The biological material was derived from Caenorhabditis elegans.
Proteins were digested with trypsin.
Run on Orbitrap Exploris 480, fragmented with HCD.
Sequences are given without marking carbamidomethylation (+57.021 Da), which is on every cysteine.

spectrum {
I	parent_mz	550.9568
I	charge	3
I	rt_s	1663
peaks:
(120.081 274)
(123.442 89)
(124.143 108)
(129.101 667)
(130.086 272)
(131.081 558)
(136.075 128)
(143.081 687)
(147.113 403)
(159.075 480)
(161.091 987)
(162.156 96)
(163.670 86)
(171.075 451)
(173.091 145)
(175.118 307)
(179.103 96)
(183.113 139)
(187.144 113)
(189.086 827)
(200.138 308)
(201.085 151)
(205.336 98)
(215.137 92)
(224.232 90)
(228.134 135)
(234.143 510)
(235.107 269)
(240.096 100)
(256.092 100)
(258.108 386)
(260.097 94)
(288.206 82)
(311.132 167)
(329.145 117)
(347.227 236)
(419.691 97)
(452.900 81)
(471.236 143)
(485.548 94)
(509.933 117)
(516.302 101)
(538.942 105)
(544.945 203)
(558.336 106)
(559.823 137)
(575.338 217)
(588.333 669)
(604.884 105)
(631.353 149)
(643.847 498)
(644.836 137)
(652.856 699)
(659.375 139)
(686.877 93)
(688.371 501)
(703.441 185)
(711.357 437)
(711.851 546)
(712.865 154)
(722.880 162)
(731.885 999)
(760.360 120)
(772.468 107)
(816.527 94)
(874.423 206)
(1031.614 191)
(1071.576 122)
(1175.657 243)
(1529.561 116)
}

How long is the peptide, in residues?
A total of 16 residues.

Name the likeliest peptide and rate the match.
STSAEGSTNLKEVLSK
Confidence: very high, 99%

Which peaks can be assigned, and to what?
y1-H2O+ at 129.101; y1-NH3+ at 130.086; internal-SA-CO at 131.081; y1+ at 147.113; internal-SA at 159.075; a2+ at 161.091; b2-H2O+ at 171.075; internal-AE-CO at 173.091; b2+ at 189.086; internal-NL-CO at 200.138; internal-AE at 201.085; y4-NH3++ at 215.137; internal-NL at 228.134; y2+ at 234.143; b3-H2O+ at 258.108; b4-H2O+ at 329.145; y3+ at 347.227; y9++ at 516.302; precursor-H2O+++ at 544.945; y10++ at 559.823; y5+ at 575.338; y11++ at 588.333; y12-H2O++ at 643.847; y12++ at 652.856; y13++ at 688.371; y6+ at 703.441; y14-H2O++ at 722.880; y14++ at 731.885; y7+ at 816.527; y9+ at 1031.614; y11+ at 1175.657

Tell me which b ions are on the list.
b2.

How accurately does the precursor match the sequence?
Using the theoretical m/z of 550.9563, one obtains an error of +0.8 ppm.

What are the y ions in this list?
y1, y2, y3, y5, y6, y7, y9, y10, y11, y12, y13 and y14.

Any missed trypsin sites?
Missed cleavages: 1; C-terminal to K11.